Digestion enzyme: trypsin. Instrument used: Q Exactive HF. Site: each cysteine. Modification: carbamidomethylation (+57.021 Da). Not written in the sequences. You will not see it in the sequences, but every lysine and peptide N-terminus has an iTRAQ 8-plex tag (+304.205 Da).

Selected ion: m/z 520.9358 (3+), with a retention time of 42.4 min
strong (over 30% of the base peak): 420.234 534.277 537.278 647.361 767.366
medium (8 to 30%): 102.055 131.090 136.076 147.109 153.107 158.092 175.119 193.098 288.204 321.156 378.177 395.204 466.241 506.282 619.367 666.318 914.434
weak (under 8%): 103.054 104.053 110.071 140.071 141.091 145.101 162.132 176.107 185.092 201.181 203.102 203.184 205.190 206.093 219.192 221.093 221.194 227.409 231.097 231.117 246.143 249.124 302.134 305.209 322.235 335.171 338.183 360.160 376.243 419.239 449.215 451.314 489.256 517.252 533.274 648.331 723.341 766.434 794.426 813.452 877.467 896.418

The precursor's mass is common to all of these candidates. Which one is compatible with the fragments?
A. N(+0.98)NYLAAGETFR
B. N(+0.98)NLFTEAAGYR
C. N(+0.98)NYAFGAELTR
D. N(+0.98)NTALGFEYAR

B. A count of matched b and y ions gives 3 for A, 12 for B, 3 for C and 3 for D.

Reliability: probable
Explained peaks: {"imm(E)": 102.06, "imm(Y)": 136.08, "y1-NH3": 158.09, "y1": 175.12, "internal GY-CO": 193.10, "internal TE-CO": 203.10, "internal GY": 221.09, "internal TE": 231.10, "internal FT": 249.12, "internal TEA": 302.13, "y2-NH3": 321.16, "y2": 338.18, "y3-NH3": 378.18, "y3": 395.20, "b1": 420.23, "y4-NH3": 449.22, "y4": 466.24, "a2": 506.28, "b2-NH3": 517.25, "b2": 534.28, "y5": 537.28, "a3": 619.37, "b3": 647.36, "y6": 666.32, "a4": 766.43, "y7": 767.37, "b4": 794.43, "b5-H2O": 877.47, "y8-H2O": 896.42, "y8": 914.43}